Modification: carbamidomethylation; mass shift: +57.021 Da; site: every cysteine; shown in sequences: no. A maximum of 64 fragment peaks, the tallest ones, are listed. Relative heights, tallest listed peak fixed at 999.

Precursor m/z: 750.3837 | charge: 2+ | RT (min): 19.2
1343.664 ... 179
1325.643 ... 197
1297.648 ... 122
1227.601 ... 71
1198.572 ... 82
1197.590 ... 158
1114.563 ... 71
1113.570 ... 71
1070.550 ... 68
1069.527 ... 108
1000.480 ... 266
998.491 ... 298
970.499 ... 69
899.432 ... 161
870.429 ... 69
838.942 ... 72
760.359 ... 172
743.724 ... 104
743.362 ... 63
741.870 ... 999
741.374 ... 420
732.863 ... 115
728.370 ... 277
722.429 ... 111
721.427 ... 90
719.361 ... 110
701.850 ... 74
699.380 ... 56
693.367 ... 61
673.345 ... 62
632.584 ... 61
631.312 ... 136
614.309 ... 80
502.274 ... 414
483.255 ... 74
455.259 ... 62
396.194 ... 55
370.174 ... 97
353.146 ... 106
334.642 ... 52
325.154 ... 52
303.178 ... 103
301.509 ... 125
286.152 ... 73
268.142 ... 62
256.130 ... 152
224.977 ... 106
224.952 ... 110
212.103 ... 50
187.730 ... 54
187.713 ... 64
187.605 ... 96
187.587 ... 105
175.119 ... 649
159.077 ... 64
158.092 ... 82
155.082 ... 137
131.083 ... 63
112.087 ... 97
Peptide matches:
1) PGTNLTREEAQQR [near certain]
Mods: none
Precursor mass error: +2.7 ppm
Cleavages seen: 11 of 12
Protein: Aminopeptidase N (pepN, A0ABY6I568)
Location: 2-14
Taxon: Streptomyces peucetius
Neutral mass: 1498.753 Da
Order not fixed by the main ion series: T6-R7
Peak labels:
* 112.087 = imm R-NH3
* 131.083 = int GT-CO
* 155.082 = b2
* 158.092 = y1-NH3
* 159.077 = int GT
* 175.119 = y1
* 256.130 = b3
* 286.152 = y2-NH3
* 303.178 = y2
* 353.146 = b4-NH3
* 370.174 = b4
* 455.259 = a5
* 483.255 = b5
* 502.274 = y4
* 614.309 = y10-NH3++
* 631.312 = y5
* 673.345 = y11++
* 701.850 = y12++
* 741.374 = parent-H2O++
* 741.870 = parent-NH3++
* 760.359 = y6
* 899.432 = y7-NH3
* 970.499 = a9
* 998.491 = b9
* 1000.480 = y8-NH3
* 1069.527 = b10
* 1113.570 = y9-NH3
* 1197.590 = b11
* 1227.601 = y10-NH3
* 1297.648 = a12
* 1325.643 = b12

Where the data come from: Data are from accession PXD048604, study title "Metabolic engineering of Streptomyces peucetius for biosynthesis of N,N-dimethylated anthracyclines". Species of origin: Streptomyces peucetius subsp. caesius. Peptides were generated by digestion with trypsin. Fragmentation by HCD; spectra measured on Q Exactive HF.